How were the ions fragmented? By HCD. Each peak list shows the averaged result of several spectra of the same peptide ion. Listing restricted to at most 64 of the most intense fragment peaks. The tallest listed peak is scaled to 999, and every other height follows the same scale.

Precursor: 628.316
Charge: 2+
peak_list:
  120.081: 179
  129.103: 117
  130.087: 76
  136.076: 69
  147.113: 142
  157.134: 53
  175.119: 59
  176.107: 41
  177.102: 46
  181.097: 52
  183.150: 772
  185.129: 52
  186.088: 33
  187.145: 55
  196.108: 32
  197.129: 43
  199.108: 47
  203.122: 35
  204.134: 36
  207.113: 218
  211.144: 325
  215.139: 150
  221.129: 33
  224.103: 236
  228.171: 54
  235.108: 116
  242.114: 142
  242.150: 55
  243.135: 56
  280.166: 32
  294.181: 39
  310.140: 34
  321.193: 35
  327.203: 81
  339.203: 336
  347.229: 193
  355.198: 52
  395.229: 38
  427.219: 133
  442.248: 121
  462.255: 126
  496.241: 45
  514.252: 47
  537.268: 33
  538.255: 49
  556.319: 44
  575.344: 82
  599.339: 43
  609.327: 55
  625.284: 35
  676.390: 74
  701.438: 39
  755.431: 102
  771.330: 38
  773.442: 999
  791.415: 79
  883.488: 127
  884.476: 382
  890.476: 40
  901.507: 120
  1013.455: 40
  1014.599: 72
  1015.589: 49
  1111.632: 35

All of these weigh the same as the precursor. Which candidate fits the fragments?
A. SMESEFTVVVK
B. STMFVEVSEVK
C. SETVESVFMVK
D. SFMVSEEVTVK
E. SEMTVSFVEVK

Option: D; peptide: SFMVSEEVTVK. Matched ions (b and y): 1 for A, 3 for B, 1 for C, 6 for D and 1 for E.

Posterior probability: 99%
Peaks accounted for: F immonium (120.081); y1-18 (129.103); y1-17 (130.087); y1 (147.113); a2 (207.113); y2-18 (228.171); b2 (235.108); y3 (347.229); y5 (575.344); y7 (791.415); y8 (890.476)